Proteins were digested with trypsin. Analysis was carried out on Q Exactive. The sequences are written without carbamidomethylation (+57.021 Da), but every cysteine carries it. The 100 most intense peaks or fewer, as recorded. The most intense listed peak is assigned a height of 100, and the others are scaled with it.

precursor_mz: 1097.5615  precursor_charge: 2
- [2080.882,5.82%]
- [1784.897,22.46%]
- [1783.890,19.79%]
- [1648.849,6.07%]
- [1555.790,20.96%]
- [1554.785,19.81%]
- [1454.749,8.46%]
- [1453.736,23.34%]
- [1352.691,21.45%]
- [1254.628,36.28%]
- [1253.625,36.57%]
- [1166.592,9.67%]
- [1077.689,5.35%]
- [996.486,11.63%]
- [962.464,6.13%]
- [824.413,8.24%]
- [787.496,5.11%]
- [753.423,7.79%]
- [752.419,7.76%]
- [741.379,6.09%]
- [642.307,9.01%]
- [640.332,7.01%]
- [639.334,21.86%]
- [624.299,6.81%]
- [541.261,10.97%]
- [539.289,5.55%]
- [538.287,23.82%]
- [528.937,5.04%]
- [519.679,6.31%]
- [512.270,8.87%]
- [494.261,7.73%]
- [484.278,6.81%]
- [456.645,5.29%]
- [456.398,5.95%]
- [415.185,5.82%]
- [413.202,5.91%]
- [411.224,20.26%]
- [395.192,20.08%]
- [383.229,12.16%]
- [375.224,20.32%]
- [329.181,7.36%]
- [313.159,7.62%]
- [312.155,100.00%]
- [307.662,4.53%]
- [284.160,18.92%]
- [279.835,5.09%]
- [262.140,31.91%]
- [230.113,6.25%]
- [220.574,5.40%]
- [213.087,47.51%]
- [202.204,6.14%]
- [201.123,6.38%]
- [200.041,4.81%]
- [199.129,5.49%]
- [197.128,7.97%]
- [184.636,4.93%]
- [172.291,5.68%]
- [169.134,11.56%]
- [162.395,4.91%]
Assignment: VPDVTQTTVSGLEDLTYIDK (confidence 99%)
Calculated monoisotopic mass: 2193.1053 Da
Mass error: +1.5 ppm
Intensity explained: 83%
Backbone bonds with an ion: 15 of 19
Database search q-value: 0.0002
Neutral mass: 2193.108 Da
Stretches of unproven order: V1-P2, G11-L12, E13-D14, D19-K20
Fragment assignments:
262.140  y2
375.224  y3
538.287  y4
639.334  y5
752.419  y6
996.486  y8
1166.592  y10
1253.625  y11
1352.691  y12
1453.736  y13
1554.785  y14
1783.890  y16
197.128  b2
312.155  b3
411.224  b4
512.270  b5
741.379  b7
1555.790  b15
494.261  b5-18
824.413  b8-18
169.134  a2
284.160  a3
383.229  a4
484.278  a5
201.123  internal VT
213.087  internal PD
230.113  internal TQ
329.181  internal VTQ
413.202  internal PDVT
415.185  internal GLED
541.261  internal PDVTQ
642.307  internal PDVTQT
313.159  b3 isotope
539.289  y4 isotope
640.332  y5 isotope
1254.628  y11 isotope
1454.749  y13 isotope
1784.897  y16 isotope